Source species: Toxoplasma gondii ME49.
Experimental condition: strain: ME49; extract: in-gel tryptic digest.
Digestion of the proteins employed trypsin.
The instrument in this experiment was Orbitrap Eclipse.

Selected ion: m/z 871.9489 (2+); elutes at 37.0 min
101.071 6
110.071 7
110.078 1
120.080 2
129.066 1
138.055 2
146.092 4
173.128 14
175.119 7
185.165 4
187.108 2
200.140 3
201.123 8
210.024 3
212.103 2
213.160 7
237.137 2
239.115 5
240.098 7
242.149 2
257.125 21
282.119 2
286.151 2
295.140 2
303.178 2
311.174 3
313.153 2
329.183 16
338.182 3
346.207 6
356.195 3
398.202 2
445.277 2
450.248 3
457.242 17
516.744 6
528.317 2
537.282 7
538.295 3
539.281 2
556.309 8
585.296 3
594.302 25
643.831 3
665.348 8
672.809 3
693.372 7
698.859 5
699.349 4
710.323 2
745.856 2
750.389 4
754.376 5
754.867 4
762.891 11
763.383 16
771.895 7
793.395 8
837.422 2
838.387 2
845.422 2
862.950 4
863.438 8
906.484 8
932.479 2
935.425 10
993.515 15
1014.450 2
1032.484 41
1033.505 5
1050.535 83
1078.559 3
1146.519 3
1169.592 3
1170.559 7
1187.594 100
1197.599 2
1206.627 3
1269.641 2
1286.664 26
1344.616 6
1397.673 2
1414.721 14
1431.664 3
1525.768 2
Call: SIQQVHGSLQQSFQR [almost certain, 99%]
Molecular formula: C74H119N25O24
Theoretical neutral mass: 1741.8860 Da
Share of listed intensity explained: 77%
Bonds covered: 13 of 14
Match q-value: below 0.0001
Source protein: Uncharacterized protein (TGME49_219710, S8FZD4)
Protein positions: 1524-1538
Organism: Toxoplasma gondii
Peak assignments:
101.071  Q immonium
110.071  H immonium
120.080  F immonium
173.128  a2
175.119  y1
201.123  b2
237.137  int VH
242.149  int IQ
257.125  int QQ
282.119  int HGS
286.151  y2-NH3
303.178  y2
311.174  b3-H2O
329.183  b3
356.195  int QQV
450.248  y3
457.242  b4
528.317  a5
537.282  y4
538.295  b5-H2O
539.281  b5-NH3
556.309  b5
585.296  y10-H2O++
594.302  y10++
643.831  y11++
665.348  y5
693.372  b6
698.859  y12-H2O++
699.349  y12-NH3++
750.389  b7
762.891  y13-H2O++
763.383  y13-NH3++
771.895  y13++
793.395  y6
837.422  b8
862.950  precursor-H2O++
863.438  precursor-NH3++
906.484  y7
993.515  y8
1033.505  y9-NH3
1050.535  y9
1078.559  b10
1169.592  y10-H2O
1170.559  y10-NH3
1187.594  y10
1206.627  b11
1269.641  y11-NH3
1286.664  y11
1414.721  y12
1525.768  y13-NH3